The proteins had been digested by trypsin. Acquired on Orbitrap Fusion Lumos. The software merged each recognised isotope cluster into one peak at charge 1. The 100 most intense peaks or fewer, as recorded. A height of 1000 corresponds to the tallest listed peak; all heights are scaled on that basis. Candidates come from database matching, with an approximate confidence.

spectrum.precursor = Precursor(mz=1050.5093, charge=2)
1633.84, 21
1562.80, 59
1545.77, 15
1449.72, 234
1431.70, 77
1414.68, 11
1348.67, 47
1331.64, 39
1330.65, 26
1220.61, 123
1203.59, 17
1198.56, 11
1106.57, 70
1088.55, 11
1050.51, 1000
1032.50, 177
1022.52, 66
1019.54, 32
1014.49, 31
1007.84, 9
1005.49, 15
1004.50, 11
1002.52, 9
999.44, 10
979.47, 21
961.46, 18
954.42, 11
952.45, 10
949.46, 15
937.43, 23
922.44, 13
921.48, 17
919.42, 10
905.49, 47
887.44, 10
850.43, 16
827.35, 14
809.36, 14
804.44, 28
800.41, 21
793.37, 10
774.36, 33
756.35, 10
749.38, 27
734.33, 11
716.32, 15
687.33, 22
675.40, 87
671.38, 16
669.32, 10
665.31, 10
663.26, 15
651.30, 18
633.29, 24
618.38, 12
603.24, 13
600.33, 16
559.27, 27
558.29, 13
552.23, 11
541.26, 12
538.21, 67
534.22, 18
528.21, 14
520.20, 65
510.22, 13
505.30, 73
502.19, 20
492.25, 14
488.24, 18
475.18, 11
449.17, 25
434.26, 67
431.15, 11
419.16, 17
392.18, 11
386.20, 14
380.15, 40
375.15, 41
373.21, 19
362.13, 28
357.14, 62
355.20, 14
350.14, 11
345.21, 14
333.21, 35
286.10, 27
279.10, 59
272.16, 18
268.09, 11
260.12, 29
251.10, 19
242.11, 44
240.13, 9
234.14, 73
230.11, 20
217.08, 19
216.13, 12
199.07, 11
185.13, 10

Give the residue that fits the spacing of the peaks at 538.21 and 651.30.
The step is 113.09; leucine or isoleucine (L/I) has residue mass 113.08 and matches it.

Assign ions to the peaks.
234.14  y(2) +SK
333.21  y(3) +V
434.26  y(4) +T
505.30  y(5) +A
618.38  y(6) +L
675.40  y(7) +G
804.44  y(8) +E
905.49  y(9) +T
1019.54  y(10) +N
1106.57  y(11) +S
1220.61  y(12) +N
1348.67  y(13) +Q
1449.72  y(14) +T
1562.80  y(15) +I
1633.84  y(16) +A
279.10  b(2) +YD
380.15  b(3) +T
538.21  b(5) +SA
651.30  b(6) +I
216.13  y(2)-H2O
1002.52  y(10)-NH3
1088.55  y(11)-H2O
1203.59  y(12)-NH3
1330.65  y(13)-H2O
1331.64  y(13)-NH3
1431.70  y(14)-H2O
1545.77  y(15)-NH3
362.13  b(3)-H2O
449.17  b(4)-H2O
520.20  b(5)-H2O
633.29  b(6)-H2O
734.33  b(7)-H2O
251.10  a(2)
510.22  a(5)
1050.51  precursor²⁺
185.13  internal-AI
199.07  internal-DT-H2O
217.08  internal-DT
230.11  internal-TQ
242.11  internal-TSA-H2O
260.12  internal-TSA
272.16  internal-SAI
373.21  internal-TSAI
375.15  internal-DTSA

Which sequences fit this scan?
YDTSAITQNSNTEGLATVSK
Conf.: very strong

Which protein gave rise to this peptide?
Myosin-4 (MYO4, P32492), residues 1445 to 1464.